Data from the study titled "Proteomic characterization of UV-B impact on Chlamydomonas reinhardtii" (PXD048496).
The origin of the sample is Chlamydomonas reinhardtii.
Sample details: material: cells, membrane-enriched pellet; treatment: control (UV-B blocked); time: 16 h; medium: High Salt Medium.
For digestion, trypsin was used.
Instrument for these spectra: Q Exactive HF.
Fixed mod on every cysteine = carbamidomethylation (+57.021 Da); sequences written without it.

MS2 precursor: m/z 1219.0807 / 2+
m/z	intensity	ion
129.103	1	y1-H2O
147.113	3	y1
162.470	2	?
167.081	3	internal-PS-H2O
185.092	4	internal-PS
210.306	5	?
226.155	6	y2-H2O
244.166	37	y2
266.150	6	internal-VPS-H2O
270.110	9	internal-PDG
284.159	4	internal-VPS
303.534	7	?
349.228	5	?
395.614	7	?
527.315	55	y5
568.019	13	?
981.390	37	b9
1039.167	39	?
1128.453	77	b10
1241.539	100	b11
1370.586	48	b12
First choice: [Acetyl]-AEETANEHGFIETAPDGVPSVPK (probable, 90%)
Molecular formula: C106H161N27O39 | Calculated mass: 2436.1445 Da | Intensity explained: 83% | Bond coverage: 7 of 22 | Source protein: RRM domain-containing protein (CHLRE_14g628100v5, A0A2K3CYH8) | Location: 2-24 | Observed mass: 2436.147 Da | Order not shown by the fragments: A1-G9, T13-V18, P19-V21